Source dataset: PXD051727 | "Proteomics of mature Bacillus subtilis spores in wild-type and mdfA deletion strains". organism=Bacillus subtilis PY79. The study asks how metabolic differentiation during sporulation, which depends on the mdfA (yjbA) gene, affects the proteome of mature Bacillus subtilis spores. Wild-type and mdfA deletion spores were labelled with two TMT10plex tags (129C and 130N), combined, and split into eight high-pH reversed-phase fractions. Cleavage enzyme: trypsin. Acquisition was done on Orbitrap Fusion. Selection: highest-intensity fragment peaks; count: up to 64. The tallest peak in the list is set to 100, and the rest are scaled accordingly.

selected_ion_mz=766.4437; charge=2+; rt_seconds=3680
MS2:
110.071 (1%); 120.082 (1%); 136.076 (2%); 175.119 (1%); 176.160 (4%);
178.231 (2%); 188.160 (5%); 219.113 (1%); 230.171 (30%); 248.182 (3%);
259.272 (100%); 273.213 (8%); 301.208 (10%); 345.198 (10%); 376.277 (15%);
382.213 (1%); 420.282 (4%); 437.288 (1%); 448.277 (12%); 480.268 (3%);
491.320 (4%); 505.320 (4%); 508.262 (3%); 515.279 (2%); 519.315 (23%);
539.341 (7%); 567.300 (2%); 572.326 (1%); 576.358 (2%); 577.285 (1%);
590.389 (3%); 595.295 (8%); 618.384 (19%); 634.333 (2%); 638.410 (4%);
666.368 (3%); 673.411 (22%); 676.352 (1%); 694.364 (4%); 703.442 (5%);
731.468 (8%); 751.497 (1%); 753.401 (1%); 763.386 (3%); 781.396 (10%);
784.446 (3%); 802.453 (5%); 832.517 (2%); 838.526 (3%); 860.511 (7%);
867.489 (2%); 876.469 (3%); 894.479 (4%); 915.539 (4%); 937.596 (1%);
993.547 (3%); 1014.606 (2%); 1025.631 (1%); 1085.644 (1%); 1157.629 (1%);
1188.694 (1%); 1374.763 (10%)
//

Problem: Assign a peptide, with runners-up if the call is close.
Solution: [TMT6plex]-DYSVSLVYK[TMT6plex] (99%)

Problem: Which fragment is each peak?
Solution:
* 230.171 = intact tag
* 376.277 = y1
* 781.396 = b5
* 345.198 = b1
* 595.295 = b3
* 539.341 = y2
* 694.364 = b4
* 894.479 = b6
* 638.410 = y3
* 508.262 = b2
* 763.386 = b5-H2O
* 993.547 = b7
* 838.526 = y5
* 876.469 = b6-H2O
* 480.268 = a2
* 666.368 = a4
* 567.300 = a3
* 136.076 = imm(Y)
* 753.401 = a5
* 577.285 = b3-H2O
* 751.497 = y4
* 676.352 = b4-H2O
* 937.596 = y6

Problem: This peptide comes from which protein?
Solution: Histidine--tRNA ligase (hisS, O32039), residues 343 to 351.

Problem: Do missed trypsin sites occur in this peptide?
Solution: No missed cleavages.

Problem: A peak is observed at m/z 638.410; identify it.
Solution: m/z 638.410 corresponds to y3, i.e. the last 3 residues (VYK), charge 1+.